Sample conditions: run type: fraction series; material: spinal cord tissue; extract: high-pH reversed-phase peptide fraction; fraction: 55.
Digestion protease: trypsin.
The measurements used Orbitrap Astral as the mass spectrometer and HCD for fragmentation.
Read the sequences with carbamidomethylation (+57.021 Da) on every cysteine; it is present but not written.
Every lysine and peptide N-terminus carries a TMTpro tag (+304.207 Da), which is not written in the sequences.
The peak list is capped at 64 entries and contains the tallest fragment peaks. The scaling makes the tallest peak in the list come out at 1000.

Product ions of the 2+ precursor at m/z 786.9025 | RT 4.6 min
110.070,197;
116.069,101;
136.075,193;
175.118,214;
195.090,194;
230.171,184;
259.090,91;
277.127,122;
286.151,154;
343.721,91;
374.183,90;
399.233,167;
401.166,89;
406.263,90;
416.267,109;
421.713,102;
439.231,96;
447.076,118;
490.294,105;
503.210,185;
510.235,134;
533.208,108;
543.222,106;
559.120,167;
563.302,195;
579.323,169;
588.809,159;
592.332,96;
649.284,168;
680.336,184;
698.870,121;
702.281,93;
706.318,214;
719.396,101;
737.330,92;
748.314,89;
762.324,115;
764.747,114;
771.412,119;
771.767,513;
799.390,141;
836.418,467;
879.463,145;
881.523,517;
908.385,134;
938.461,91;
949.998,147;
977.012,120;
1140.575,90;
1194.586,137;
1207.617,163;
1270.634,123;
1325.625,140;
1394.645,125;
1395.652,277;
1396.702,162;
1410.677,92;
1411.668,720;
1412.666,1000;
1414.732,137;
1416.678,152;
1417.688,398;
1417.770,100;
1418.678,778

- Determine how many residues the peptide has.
  It has 11 residues.

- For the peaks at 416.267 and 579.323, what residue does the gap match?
  The step is 163.056; tyrosine (Y) has residue mass 163.063 and matches it.

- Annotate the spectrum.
  y1 175.12, y3 416.27, y4 579.32, y8 879.46, b2 563.30, b5 836.42, b9 1270.63, y2-NH3 286.15, y3-NH3 399.23, y6-H2O 719.40, a1 406.26, imm Y 136.08

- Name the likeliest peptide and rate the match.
  EEMAASAYLQR
ID confidence: very strong, 99%

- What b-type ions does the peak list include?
  b2, b5 and b9.